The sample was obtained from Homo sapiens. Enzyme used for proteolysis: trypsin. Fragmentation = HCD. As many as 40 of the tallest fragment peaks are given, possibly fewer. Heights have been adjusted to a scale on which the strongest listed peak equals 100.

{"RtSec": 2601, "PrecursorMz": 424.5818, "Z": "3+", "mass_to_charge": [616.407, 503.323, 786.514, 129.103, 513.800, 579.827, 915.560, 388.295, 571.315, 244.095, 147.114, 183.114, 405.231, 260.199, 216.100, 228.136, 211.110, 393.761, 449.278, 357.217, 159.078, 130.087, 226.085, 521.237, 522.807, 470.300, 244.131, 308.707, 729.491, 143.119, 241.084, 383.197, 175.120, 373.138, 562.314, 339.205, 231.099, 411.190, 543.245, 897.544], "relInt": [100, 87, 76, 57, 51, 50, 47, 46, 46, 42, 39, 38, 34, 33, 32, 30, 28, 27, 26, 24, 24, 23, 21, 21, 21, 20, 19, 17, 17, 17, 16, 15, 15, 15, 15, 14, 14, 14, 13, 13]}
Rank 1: LNEQ[Deamidated]GLLDKLK
Match confidence: 0.99
Mods: deamidation on Q4
Formula: C56H98N14O19
Calculated mass: 1270.7133 Da
Matched intensity: 81%
Bond coverage: 10 of 10
Order taken from the database: none
Interpreted peaks: 129.103 y1-H2O, 130.087 y1-NH3, 147.114 y1, 211.110 b2-NH3, 216.100 internal NE-CO, 226.085 internal NE-H2O, 228.136 b2, 244.095 internal NE, 244.131 internal DK, 260.199 y2, 308.707 y5(2+), 357.217 internal LDK, 373.138 internal NEQ[Deamidated], 388.295 y3, 393.761 y7(2+), 449.278 y8-H2O(2+), 470.300 internal LLDK, 503.323 y4, 513.800 y9-H2O(2+), 522.807 y9(2+), 543.245 b5, 571.315 y10-NH3(2+), 579.827 y10(2+), 616.407 y5, 729.491 y6, 786.514 y7, 897.544 y8-H2O, 915.560 y8